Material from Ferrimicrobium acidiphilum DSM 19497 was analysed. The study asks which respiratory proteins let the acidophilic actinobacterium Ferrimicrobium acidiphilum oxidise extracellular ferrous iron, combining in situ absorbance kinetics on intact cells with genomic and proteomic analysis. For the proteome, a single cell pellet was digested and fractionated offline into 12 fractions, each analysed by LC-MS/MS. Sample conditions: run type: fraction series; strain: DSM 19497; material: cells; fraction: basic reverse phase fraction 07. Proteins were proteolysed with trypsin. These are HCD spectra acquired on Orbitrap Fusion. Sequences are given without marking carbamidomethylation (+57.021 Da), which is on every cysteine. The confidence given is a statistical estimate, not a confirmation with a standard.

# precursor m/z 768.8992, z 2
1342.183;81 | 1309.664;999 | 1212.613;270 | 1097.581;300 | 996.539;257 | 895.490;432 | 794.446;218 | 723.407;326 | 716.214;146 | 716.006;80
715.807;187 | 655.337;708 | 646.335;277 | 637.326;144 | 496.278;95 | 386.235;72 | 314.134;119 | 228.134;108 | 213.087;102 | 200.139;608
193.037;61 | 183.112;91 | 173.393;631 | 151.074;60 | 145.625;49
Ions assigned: no ion series assigned
Call: no confident match